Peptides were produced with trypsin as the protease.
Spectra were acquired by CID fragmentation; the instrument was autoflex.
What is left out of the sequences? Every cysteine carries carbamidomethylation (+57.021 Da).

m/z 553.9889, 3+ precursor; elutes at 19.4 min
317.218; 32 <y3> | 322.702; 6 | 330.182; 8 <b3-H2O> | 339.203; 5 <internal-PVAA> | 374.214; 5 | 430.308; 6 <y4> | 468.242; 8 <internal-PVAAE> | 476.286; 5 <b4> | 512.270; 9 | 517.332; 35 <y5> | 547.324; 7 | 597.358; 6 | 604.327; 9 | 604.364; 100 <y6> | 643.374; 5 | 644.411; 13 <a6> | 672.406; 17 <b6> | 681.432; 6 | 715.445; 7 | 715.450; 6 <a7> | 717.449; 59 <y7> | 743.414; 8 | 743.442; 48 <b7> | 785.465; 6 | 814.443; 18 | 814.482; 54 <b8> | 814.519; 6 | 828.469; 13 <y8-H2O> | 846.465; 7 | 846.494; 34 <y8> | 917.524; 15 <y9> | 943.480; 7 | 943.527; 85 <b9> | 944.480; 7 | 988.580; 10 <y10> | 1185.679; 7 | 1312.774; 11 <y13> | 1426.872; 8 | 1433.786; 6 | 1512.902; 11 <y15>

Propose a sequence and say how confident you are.
FSLKPVAAELSSLLGK
Conf.: 99%

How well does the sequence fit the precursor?
That is an error of -9.5 ppm, since the calculated m/z is 553.9942.

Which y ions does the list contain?
y3, y4, y5, y6, y7, y8, y9, y10, y13 and y15.